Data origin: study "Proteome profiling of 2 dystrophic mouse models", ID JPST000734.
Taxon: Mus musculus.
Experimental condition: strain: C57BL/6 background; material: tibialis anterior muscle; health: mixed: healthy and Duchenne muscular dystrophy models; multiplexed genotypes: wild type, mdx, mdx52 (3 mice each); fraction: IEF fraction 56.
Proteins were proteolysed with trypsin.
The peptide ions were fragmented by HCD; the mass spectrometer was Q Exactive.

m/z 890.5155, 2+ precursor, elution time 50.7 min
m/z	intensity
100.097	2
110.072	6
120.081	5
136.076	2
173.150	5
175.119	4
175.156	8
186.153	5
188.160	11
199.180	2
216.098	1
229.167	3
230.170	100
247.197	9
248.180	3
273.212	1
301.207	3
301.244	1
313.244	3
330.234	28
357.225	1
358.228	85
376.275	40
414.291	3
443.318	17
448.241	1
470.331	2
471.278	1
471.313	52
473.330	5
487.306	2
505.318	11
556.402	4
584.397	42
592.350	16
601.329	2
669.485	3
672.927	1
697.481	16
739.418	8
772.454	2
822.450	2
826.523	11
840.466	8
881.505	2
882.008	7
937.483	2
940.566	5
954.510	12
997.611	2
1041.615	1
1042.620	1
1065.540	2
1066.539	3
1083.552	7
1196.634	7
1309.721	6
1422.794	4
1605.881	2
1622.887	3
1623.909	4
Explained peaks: 376.28 = y1 +K[TMT6plex], 505.32 = y2 +E, 592.35 = y3 +S, 739.42 = y4 +F, 840.47 = y5 +T, 954.51 = y6 +N, 1083.55 = y7 +E, 1196.63 = y8 +L, 1309.72 = y9 +L, 1422.79 = y10 +I, 358.23 = b1 +[TMT6plex]-Q, 471.31 = b2 +I, 584.40 = b3 +L, 697.48 = b4 +L, 826.52 = b5 +E, 940.57 = b6 +N, 1041.62 = b7 +T, 487.31 = y2-H2O, 822.45 = y5-H2O, 937.48 = y6-NH3, 1065.54 = y7-H2O, 330.23 = a1, 443.32 = a2, 556.40 = a3, 669.49 = a4, 881.51 = prec-H2O²⁺, 882.01 = prec-NH3²⁺, 216.10 = NT internal, 120.08 = imm. F, 230.17 = intact tag, 1042.62 = b7+i, 1066.54 = y7-H2O+i
Best match: [TMT6plex]-QILLENTFSEK[TMT6plex] - confident, 99%
Explained intensity: 84%
Bonds covered: 10 of 10
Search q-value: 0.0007
From protein: Sacsin (Sacs, Q9JLC8)
Protein positions: 2046-2056
Species: Mus musculus
Neutral mass: 1779.016 Da